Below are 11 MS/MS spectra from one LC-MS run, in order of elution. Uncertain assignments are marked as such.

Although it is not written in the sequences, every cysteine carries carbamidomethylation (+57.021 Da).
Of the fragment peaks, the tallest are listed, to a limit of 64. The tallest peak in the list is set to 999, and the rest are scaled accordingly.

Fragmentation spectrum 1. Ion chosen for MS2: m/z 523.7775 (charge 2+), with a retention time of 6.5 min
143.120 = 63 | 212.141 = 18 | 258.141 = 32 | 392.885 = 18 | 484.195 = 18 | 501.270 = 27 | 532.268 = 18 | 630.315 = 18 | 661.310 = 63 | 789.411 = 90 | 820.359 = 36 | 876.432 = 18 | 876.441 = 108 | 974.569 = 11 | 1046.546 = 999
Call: EKKDAEQAK - 80%
Peak assignments: b2 258.141 | b4 501.270 | y6 661.310 | y7 789.411 | prec 1046.546

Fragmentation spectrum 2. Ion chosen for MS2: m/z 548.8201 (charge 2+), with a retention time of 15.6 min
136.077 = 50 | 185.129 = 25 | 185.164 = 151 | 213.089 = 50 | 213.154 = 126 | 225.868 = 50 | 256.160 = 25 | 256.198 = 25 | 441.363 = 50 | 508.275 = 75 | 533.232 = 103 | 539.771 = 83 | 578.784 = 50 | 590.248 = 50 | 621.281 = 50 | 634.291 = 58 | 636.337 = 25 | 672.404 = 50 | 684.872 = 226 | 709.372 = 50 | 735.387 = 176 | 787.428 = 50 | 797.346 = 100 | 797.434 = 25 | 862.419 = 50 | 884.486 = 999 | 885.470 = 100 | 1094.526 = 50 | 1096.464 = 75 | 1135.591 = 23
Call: VLPDGAGIQVK - 75%
Peak assignments: a2 185.164 | internal PD 213.089 | y7 672.404 | y8 787.428 | y9 884.486

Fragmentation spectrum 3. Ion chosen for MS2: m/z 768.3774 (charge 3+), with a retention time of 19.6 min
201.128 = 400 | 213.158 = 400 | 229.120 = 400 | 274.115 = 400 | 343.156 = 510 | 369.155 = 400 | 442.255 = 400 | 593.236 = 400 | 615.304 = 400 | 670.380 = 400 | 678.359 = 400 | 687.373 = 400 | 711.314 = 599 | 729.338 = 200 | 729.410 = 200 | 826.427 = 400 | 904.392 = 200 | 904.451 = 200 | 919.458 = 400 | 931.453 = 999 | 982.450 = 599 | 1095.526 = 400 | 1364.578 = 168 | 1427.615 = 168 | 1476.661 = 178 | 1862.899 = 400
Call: LDNVICLNEDKYPHMQSVK - 90%
Molecular formula: C99H159N27O32S2 | Precursor error: +0.8 ppm
Peak assignments: b2 229.120 | b3 343.156 | y12-H2O^2 729.338 | y7 826.427 | y15^2 931.453 | y18^2 1095.526

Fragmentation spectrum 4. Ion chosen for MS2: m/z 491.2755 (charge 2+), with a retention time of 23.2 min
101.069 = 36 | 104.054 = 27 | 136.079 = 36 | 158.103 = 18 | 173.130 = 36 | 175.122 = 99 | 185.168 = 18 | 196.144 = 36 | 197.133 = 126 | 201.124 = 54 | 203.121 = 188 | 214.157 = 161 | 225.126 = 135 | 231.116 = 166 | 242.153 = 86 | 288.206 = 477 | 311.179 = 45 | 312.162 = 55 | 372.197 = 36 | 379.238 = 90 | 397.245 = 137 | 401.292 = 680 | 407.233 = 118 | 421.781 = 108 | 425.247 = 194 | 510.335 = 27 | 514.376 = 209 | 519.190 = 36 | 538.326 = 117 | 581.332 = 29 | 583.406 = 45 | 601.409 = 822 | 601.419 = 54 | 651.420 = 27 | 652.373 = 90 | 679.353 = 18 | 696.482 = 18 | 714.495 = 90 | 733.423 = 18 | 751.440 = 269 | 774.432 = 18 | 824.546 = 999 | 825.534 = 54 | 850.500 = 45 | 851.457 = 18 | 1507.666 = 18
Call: MVVASFLSK - 80%
Peak assignments: imm(M) 104.054 | a2 203.121 | b2 231.116 | y5 581.332 | y6 652.373 | y7-H2O 733.423 | y7 751.440 | y8 850.500

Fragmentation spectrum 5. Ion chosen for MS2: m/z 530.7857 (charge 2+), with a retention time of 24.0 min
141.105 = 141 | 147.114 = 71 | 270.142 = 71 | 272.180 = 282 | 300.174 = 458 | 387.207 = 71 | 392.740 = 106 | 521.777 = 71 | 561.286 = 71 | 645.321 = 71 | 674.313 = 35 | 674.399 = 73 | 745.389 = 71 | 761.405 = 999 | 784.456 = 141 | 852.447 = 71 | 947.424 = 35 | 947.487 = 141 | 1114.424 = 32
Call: LWSLVDAEK - 80%
Peak assignments: y1 147.114 | a2 272.180 | b2 300.174 | b3 387.207 | prec-H2O^2 521.777 | y5 561.286 | y7 761.405 | y8 947.487

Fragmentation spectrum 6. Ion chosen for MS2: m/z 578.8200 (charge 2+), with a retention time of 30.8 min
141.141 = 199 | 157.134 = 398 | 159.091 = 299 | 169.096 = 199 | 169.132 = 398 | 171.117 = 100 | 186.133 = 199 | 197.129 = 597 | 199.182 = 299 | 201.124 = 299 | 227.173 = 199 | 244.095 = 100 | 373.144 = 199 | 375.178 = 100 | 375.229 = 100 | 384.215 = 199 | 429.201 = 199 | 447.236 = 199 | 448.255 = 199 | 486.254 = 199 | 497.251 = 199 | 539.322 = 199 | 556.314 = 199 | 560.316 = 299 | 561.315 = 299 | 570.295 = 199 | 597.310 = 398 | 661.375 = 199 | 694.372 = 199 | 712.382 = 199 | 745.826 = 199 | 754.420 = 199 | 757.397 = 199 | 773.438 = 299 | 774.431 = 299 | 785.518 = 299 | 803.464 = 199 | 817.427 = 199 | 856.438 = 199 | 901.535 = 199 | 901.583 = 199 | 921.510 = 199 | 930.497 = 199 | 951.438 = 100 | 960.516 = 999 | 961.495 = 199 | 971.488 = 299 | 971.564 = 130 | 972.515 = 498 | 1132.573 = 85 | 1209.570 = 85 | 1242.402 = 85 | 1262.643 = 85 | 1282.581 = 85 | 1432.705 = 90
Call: no reliable match

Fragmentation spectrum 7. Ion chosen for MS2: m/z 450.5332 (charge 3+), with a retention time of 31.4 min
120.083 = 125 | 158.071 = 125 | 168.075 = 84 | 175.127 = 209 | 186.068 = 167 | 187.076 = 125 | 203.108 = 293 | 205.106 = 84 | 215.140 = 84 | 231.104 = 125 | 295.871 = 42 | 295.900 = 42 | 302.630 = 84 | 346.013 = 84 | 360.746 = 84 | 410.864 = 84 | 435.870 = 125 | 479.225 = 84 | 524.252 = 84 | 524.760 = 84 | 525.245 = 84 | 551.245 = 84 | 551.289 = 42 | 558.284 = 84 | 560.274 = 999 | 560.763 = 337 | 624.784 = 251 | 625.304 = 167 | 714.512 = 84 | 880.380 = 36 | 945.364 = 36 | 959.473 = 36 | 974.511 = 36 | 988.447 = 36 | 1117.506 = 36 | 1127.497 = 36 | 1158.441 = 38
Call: unknown

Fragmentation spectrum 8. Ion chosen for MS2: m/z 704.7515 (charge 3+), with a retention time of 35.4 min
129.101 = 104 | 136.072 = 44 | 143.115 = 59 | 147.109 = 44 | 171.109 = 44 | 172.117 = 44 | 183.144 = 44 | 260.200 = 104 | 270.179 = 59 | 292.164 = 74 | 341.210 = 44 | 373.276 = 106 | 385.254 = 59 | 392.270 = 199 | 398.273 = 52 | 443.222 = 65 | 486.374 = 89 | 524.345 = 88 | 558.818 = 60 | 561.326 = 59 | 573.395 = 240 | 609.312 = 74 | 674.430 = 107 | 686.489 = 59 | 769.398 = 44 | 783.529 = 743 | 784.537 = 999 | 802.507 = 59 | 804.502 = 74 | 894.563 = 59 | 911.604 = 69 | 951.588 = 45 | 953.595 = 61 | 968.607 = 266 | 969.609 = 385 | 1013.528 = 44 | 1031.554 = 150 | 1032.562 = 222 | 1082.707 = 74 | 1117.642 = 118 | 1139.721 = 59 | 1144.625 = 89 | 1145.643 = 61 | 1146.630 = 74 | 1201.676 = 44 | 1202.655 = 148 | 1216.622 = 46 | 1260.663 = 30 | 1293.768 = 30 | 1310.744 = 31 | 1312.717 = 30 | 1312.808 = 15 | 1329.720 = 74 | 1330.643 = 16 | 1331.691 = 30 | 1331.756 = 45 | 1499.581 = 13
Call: no peptide assigned

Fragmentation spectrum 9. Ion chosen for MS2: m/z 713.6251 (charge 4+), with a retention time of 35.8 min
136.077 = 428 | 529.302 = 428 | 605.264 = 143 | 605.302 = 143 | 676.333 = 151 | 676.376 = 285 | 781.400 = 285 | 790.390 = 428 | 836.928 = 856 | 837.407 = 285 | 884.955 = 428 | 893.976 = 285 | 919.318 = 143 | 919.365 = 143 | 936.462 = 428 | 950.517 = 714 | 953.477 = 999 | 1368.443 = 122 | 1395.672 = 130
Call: TRFEEKFNHEILQLLYNFPVDAK - 60%
Peak assignments: imm(Y) 136.077 | y5 529.302 | y6 676.376 | b13^2 836.928 | b14-NH3^2 884.955 | y8-NH3 936.462 | y8 953.477

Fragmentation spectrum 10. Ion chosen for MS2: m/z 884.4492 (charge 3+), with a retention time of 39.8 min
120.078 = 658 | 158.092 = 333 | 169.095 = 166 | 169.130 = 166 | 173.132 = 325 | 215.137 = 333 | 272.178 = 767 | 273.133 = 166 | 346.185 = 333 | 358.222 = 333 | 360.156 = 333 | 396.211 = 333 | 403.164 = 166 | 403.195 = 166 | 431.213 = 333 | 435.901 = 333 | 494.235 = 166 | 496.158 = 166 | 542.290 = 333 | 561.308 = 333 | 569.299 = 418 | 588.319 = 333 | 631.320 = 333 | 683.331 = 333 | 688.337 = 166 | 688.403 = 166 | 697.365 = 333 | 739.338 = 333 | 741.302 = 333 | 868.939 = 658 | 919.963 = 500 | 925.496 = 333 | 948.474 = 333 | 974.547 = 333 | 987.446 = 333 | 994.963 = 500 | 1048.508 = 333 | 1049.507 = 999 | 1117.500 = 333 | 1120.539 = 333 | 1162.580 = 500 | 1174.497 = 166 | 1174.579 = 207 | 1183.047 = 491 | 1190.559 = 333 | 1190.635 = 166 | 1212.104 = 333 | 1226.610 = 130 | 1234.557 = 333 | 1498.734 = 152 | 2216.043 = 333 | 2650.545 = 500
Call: not identified

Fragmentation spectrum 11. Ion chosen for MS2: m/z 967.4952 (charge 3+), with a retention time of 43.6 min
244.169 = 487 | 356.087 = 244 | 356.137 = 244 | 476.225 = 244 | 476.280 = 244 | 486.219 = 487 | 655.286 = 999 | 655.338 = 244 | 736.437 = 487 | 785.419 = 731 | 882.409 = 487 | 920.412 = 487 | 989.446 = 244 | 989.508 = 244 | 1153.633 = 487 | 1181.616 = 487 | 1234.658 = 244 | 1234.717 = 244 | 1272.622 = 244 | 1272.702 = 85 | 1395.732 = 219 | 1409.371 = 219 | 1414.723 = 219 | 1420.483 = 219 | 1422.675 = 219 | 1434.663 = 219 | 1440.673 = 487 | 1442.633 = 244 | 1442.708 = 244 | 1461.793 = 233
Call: VLNLDTEPEEVAEVQQEIQFLSEIK - 60%
Peak assignments: y4 476.280 | y6 736.437 | b7 785.419

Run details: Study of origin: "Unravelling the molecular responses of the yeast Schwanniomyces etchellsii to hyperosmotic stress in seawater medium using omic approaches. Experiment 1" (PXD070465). Experimental condition: organism: Schwanniomyces etchellsii; strain: CECT 11406; material: yeast cells. Digestion of the proteins employed trypsin. Acquisition instrument: TripleTOF 6600+.